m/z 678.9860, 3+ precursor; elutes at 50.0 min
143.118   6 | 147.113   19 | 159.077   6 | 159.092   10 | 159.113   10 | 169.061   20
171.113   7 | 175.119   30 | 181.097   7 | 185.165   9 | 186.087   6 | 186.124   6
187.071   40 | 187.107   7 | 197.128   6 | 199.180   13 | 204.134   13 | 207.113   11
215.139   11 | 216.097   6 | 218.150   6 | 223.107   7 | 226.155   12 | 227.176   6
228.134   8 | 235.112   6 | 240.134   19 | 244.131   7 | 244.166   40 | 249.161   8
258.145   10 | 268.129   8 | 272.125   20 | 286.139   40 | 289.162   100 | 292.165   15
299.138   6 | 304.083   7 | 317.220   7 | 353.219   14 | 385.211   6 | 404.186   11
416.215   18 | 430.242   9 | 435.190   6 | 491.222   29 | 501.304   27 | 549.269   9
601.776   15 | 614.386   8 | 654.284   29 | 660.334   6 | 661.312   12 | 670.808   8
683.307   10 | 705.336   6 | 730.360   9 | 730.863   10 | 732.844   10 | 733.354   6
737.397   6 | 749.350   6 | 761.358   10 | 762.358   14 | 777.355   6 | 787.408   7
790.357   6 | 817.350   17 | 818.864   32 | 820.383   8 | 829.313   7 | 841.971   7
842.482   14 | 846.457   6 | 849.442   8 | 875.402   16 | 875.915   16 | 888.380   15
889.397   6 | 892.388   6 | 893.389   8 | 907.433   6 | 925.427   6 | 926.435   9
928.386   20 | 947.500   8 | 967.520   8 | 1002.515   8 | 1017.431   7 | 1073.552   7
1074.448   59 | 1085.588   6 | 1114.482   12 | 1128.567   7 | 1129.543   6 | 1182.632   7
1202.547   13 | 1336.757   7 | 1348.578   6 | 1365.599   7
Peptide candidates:
1) EGVIGDVYKGEAYYSN[+0.9840]NR (high, 95%)
Mass error: +1.5 ppm; Explained intensity: 48%; Cleavages seen: 16 of 17; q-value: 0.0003; Measured neutral mass: 2033.936 Da; Residues whose order the peaks leave open: E1-G2
Fragment ions: 175.12 [y1], 289.16 [y2], 404.19 [y3], 491.22 [y4], 654.28 [y5], 817.35 [y6], 888.38 [y7], 1017.43 [y8], 1074.45 [y9], 1202.55 [y10], 601.78 [y10^2+], 1365.60 [y11], 683.31 [y11^2+], 732.84 [y12^2+], 790.36 [y13^2+], 818.86 [y14^2+], 875.40 [y15^2+], 187.07 [b2], 286.14 [b3], 1348.58 [y11-17], 169.06 [b2-18], 268.13 [b3-18], 1129.54 [b11-18], 159.08 [a2], 258.15 [a3], 143.12 [internal IG-28], 171.11 [internal IG], 186.12 [internal KG], 272.13 [internal GDV], 292.17 [internal YK], 385.21 [internal VIGD], 435.19 [internal GDVY]

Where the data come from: Species: Maribacter sp. MAR_2009_72. Recorded for this sample: strain: MAR_2009_72 (DSM 29384); material: cells; medium: HaHa_100V with 0.3 g/L casamino acids; treatment: galactose; dose: 2 g/L; time: harvest at OD600 0.25. The protein sample was treated with trypsin for digestion. The measurements used Q Exactive HF as the mass spectrometer and HCD for fragmentation.